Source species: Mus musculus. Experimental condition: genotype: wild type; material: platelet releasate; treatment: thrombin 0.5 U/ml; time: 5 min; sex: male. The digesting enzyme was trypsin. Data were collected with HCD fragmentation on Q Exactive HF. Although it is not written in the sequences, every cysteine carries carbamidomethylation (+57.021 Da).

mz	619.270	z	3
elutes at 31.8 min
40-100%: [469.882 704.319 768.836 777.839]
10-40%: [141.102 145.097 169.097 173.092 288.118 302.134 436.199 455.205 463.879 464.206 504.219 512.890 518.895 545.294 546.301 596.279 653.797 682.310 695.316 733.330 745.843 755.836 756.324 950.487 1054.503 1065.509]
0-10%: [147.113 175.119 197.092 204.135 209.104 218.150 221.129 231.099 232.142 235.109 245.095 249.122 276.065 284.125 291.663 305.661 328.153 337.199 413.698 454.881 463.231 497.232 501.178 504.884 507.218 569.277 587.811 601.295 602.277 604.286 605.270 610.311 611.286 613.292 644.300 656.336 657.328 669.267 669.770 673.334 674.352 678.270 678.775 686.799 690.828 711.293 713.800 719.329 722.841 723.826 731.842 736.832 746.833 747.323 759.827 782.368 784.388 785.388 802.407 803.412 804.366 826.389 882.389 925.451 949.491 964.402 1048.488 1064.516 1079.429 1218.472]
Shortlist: {"KAHCLSEVEHDTM(ox)PAD": 0.99}
Chemical formula: C75H118N22O29S2 | Matched intensity: 33% | Backbone bonds with an ion: 10 of 15 | Protein's organism: Mus musculus | Peptide ends: one end was not made by the enzyme | Order taken from the database: K1-H3, S6-E7, P14-D16
Assignments:
mz,ion
249.122,b4^2
284.125,y3-H2O
302.134,y3
305.661,b5^2
337.199,b3
413.698,b7^2
463.231,b8^2
497.232,b4
501.178,internal-HDTM(ox)
596.279,b10^2
610.311,b5
653.797,b11^2
695.316,b12-H2O^2
704.319,b12^2
768.836,b13-H2O^2
777.839,b13^2
826.389,b7
925.451,b8
1054.503,b9